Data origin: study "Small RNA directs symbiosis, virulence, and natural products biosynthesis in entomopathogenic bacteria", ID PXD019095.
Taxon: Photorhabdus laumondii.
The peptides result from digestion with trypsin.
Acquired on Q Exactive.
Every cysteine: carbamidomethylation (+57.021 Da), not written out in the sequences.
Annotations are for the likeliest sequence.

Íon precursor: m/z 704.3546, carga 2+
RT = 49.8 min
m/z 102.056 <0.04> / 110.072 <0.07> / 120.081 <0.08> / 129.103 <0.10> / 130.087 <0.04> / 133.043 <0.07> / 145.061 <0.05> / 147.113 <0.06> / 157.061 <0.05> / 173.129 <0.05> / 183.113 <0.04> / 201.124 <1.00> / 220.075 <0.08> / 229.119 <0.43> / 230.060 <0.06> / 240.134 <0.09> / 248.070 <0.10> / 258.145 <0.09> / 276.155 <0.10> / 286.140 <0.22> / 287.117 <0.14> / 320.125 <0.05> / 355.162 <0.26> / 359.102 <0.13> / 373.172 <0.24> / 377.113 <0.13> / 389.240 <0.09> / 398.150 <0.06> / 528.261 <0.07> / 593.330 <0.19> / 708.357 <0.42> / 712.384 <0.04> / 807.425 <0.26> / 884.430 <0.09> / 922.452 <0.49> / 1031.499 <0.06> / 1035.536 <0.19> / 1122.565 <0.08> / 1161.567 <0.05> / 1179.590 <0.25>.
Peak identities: 147.11 -> y1 | 276.16 -> y2 | 389.24 -> y3 | 593.33 -> y5 | 708.36 -> y6 | 807.43 -> y7 | 922.45 -> y8 | 1035.54 -> y9 | 1122.57 -> y10 | 1179.59 -> y11 | 229.12 -> b2 | 286.14 -> b3 | 373.17 -> b4 | 129.10 -> y1-H2O | 130.09 -> y1-NH3 | 355.16 -> b4-H2O | 201.12 -> a2 | 258.15 -> a3 | 145.06 -> int GS | 320.13 -> int N(deam)GF | 102.06 -> Imm-E | 120.08 -> Imm-F
Proposed sequence: DLGSIDVN(deam)GFIEK
Match confidence: 99%
Competing matches: none found
Modified residues: deamidation on N8
Molecular formula: C62H98N14O23
Calculated mass: 1406.6929 Da
Precursor mass error: +1.2 ppm
Matched intensity: 77%
Bond coverage: 10 of 12
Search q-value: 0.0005
Protein match: Threonine--tRNA ligase (thrS, Q7N3P6)
Stretches of unproven order: D1-L2, G9-F10